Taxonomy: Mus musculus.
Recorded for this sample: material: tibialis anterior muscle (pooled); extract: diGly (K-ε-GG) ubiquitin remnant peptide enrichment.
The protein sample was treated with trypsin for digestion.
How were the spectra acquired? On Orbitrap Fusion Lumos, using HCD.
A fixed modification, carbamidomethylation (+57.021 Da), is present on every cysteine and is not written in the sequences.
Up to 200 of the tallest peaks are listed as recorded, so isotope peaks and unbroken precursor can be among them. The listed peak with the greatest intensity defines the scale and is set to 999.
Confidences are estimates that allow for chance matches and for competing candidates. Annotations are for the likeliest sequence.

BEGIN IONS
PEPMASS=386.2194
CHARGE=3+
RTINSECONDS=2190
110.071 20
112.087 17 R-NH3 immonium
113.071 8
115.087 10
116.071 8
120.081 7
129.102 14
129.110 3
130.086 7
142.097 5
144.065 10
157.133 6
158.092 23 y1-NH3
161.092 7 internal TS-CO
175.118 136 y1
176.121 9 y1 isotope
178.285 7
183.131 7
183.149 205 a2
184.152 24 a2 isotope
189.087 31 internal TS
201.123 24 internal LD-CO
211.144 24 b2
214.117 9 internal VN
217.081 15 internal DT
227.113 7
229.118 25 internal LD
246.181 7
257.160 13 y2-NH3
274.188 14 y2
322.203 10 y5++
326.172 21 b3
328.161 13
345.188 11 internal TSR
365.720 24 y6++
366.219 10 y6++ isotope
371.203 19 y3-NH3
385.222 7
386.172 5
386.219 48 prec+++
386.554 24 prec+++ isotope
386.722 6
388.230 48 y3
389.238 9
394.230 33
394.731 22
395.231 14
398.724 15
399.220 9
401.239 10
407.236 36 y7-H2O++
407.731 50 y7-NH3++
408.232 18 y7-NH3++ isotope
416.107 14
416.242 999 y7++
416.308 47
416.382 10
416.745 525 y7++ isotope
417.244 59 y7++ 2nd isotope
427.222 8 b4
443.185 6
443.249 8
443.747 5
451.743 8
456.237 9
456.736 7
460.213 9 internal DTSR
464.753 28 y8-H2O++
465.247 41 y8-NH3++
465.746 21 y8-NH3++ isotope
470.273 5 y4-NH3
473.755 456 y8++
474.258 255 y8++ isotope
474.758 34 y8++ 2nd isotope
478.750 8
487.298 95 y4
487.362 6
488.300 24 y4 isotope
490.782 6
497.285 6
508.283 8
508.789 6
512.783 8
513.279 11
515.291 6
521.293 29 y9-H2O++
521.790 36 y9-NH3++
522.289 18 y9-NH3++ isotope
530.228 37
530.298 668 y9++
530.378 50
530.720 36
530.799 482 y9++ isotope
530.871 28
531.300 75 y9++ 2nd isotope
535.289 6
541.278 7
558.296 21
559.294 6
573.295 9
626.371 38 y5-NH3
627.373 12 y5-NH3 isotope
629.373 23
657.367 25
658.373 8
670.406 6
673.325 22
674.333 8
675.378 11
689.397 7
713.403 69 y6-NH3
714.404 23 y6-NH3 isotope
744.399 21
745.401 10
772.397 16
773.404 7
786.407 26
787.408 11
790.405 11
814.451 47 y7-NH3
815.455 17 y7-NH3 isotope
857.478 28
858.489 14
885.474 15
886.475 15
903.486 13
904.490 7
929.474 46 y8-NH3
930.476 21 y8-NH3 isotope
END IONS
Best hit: PLDTSRVNVR
Match confidence: firm
Runners-up: none found
PTMs: none
Formula: C48H85N17O16
Share of listed intensity explained: 84%
Bond coverage: 9 of 9
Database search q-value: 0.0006
Peptide ends: one end was not made by the enzyme
Order not fixed by the main ion series: none